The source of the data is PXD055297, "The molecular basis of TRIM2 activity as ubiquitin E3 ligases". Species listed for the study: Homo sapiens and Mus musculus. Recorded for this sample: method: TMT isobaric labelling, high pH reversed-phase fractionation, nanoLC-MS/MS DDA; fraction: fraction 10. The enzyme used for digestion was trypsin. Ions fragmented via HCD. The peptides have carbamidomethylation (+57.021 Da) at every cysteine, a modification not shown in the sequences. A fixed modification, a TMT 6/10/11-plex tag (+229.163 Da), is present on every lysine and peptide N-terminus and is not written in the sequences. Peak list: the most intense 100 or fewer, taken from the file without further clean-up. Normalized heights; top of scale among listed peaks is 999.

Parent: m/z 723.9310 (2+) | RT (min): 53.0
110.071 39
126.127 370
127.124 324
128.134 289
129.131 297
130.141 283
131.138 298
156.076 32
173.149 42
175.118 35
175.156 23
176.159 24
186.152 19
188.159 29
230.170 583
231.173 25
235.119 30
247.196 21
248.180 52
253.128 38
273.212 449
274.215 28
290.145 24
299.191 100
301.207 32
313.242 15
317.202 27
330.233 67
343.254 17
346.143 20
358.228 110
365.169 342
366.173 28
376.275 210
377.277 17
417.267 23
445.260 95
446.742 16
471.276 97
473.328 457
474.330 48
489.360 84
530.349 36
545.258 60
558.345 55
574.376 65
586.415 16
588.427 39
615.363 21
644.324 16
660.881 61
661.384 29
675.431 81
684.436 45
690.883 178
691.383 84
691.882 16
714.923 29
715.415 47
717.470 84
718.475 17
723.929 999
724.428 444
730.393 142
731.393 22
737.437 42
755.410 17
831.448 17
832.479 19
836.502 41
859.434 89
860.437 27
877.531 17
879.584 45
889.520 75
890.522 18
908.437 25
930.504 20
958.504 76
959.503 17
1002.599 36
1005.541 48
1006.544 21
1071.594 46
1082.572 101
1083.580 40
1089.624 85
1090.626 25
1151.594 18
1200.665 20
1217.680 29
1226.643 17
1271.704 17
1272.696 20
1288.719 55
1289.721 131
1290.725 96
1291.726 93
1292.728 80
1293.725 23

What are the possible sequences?
QSLGDEVLK, 99%

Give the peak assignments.
reporter	126.13
reporter	127.12
reporter	128.13
reporter	129.13
reporter	130.14
reporter	131.14
whole tag	230.17
whole tag iso1	231.17
a(1)	330.23
b(1)	358.23
y(1)	376.28
y(1) iso1	377.28
a(2)	417.27
b(2)	445.26
y(2)	489.36
a(3)	530.35
b(3)	558.35
y(3)	588.43
b(4)	615.36
precursor-H2O++	714.92
precursor-NH3++	715.42
y(4)	717.47
y(4) iso1	718.48
precursor++	723.93
precursor++ iso1	724.43
b(5)	730.39
b(5) iso1	731.39
b(6)	859.43
b(6) iso1	860.44
y(6)	889.52
y(6) iso1	890.52
a(7)	930.50
b(7)	958.50
b(7) iso1	959.50
y(7)	1002.60
b(8)	1071.59
y(8)	1089.62
y(8) iso1	1090.63

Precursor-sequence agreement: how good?
The error is -1.4 ppm, given a calculated m/z of 723.9320.

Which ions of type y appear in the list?
y1, y2, y3, y4, y6, y7 and y8.

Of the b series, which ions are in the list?
b1, b2, b3, b4, b5, b6, b7 and b8.